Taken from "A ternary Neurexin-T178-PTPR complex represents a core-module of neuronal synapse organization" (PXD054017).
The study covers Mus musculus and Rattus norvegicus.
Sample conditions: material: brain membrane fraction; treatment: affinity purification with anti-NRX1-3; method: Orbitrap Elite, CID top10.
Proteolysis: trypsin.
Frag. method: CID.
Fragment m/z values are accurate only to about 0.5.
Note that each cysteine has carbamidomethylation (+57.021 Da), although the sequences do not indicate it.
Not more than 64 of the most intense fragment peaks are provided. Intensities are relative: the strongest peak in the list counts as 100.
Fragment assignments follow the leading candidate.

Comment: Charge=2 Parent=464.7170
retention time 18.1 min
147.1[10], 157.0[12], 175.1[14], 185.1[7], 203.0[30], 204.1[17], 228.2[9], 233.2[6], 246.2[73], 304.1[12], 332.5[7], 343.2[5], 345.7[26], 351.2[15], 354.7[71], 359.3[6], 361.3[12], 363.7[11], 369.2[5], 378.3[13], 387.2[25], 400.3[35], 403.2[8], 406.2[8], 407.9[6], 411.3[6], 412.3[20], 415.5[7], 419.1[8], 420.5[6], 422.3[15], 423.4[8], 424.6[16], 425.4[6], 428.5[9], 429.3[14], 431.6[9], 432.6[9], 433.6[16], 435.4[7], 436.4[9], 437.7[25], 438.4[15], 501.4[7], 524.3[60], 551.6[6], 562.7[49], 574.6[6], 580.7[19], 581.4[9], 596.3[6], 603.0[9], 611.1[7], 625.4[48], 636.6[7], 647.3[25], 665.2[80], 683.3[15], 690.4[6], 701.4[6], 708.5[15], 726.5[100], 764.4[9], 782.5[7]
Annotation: y1 +K 147.1 | y2 +V 246.2 | y3 +D 361.3 | y4 +Y 524.3 | y5 +T 625.4 | y6 +T 726.5 | y6^2+ 363.7 | b2 +SD 203.0 | b3 +T 304.1 | b6 +TYD 683.3 | b7 +V 782.5 | y2-H2O 228.2 | y3-H2O 343.2 | b2-H2O 185.1 | b4-H2O 387.2 | b6-H2O 665.2 | b7-H2O 764.4 | a2 175.1
Sequence: SDTTYDVK
Probability correct: 99%
Lower-ranked matches: none found
Chemical formula: C39H61N9O17
Share of listed intensity explained: 46%